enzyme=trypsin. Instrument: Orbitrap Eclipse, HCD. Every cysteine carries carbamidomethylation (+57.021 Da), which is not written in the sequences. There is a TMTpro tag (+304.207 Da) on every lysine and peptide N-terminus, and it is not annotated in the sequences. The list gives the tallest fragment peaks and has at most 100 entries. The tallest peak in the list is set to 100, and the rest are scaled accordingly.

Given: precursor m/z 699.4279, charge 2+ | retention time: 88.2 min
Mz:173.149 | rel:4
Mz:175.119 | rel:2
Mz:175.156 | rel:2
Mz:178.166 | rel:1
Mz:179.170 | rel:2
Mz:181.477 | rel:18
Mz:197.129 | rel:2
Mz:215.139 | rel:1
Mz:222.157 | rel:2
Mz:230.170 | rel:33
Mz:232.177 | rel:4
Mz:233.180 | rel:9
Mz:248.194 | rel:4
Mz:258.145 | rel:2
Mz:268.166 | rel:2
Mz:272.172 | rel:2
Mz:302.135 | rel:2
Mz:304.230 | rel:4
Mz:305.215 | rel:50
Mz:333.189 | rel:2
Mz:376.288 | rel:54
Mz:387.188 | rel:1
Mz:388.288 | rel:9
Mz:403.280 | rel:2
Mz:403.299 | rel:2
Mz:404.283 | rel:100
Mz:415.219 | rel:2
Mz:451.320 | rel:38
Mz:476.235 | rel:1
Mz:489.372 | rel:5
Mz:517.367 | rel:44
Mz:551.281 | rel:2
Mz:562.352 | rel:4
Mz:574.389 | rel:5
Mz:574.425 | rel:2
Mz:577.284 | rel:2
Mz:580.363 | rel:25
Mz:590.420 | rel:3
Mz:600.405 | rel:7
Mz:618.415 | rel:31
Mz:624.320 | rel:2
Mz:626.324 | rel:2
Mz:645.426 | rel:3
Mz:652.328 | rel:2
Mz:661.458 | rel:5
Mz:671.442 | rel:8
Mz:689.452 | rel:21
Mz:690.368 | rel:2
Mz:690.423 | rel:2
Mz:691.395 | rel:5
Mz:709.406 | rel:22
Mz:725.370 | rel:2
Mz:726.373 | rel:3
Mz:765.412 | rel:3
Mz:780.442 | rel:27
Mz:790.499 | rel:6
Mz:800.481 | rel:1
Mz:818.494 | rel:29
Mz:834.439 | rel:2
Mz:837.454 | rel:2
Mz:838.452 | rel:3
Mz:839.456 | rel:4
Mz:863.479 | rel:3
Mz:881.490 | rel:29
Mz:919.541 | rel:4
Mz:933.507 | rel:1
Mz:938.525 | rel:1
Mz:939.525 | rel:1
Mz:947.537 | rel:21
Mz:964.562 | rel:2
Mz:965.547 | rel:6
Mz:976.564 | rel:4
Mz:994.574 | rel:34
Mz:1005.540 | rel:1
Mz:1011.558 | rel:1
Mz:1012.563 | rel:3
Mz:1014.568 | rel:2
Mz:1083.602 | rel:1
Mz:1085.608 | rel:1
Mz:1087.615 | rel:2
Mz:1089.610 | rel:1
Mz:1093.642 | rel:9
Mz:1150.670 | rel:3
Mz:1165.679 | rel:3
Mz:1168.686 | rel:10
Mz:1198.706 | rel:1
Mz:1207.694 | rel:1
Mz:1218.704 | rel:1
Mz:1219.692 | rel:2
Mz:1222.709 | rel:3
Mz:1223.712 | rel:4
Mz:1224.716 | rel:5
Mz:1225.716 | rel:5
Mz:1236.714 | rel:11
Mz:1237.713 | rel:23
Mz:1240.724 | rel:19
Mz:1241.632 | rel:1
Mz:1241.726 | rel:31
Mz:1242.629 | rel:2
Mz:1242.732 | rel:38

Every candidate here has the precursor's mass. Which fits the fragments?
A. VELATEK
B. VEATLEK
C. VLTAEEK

VLTAEEK (C). Matched b and y ions: 6 for A, 6 for B and 12 for C.

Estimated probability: 0.95
Annotation: 404.283 (b1), 376.288 (a1), 305.215 (whole tag), 517.367 (b2), 451.320 (y1), 994.574 (y6), 618.415 (b3), 818.494 (b5), 881.490 (y5), 780.442 (y4), 580.363 (y2), 709.406 (y3), 947.537 (b6), 689.452 (b4), 671.442 (b4-H2O), 600.405 (b3-H2O), 790.499 (a5), 489.372 (a2), 691.395 (y3-H2O), 661.458 (a4), 976.564 (y6-H2O), 562.352 (y2-H2O), 919.541 (a6), 590.420 (a3), 863.479 (y5-H2O), 197.129 (internal-LT-H2O), 690.423 (precursor-H2O²⁺), 302.135 (internal-TAE), 415.219 (internal-LTAE), 215.139 (internal-LT), 800.481 (b5-H2O)